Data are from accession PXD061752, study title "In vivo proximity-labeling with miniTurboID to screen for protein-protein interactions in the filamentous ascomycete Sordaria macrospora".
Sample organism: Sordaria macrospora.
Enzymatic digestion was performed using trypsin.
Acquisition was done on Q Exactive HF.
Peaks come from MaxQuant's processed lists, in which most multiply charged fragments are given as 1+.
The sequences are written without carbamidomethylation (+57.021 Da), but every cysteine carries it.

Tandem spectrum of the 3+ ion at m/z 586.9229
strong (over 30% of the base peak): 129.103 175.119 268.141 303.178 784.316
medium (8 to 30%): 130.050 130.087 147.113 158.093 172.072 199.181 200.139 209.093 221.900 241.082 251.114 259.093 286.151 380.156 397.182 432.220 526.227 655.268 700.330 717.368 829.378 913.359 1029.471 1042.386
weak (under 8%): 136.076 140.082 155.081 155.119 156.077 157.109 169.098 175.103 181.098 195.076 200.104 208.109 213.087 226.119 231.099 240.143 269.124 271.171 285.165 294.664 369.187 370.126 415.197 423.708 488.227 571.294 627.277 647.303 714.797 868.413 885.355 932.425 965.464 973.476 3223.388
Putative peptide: RDTM[Oxidation]YTEASEDTPAR
Chance of being right: 60%
Other contenders: none found
Fragment matches: 175.119 y(1)+, 423.708 y(8)++, 488.227 y(9)++, 784.316 b(6)+, 913.359 b(7)+, 157.109 y(1)-H2O+, 158.093 y(1)-NH3+, 829.378 y(8)-NH3+, 136.076 imm(Y)